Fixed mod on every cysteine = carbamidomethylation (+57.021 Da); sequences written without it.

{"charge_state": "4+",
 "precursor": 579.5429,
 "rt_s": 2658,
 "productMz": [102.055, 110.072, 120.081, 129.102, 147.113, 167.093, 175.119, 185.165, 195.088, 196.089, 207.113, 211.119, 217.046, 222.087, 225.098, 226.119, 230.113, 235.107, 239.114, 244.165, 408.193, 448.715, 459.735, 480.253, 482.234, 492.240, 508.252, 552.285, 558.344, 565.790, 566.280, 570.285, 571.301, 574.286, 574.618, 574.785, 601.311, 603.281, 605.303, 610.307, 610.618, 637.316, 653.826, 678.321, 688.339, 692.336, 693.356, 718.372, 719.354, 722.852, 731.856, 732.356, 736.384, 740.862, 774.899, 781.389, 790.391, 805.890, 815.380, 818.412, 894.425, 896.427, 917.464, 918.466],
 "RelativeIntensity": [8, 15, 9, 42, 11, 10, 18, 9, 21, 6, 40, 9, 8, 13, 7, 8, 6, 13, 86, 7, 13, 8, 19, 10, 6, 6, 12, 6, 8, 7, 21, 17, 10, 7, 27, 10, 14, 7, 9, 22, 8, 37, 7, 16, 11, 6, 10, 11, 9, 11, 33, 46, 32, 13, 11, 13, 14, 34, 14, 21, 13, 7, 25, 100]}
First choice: HSSPVGRPSVGSASSSVVASTSGSK (strong)
Modifications: none
Calculated monoisotopic mass: 2314.1513 Da
Mass error: -3.8 ppm
Matched intensity: 36%
Bond coverage: 9 of 24
Measured neutral mass: 2314.142 Da
Stretches of unproven order: H1-S2, S3-V5, G6-A13, S20-S24
Fragment matches:
mz,ion
147.11,y1+
566.28,y6+
637.32,y7+
736.38,y8+
225.10,b2+
508.25,b5+
610.31,b13++
653.83,b14++
740.86,b16++
790.39,b17++
129.10,y1-H2O+
718.37,y8-H2O+
719.35,y8-NH3+
196.09,b4-H2O++
565.79,b12-H2O++
601.31,b13-H2O++
688.34,b15-H2O++
731.86,b16-H2O++
732.36,b16-NH3++
781.39,b17-H2O++
480.25,a5+
110.07,Imm-H

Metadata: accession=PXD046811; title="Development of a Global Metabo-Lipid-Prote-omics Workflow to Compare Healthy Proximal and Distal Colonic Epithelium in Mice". The sample under study is from Mus musculus. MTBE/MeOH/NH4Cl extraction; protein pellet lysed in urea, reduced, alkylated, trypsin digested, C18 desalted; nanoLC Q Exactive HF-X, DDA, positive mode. Conditions of this sample: genotype: wild type; health: healthy. The digest was prepared with trypsin. Acquisition: HCD on Q Exactive HF-X.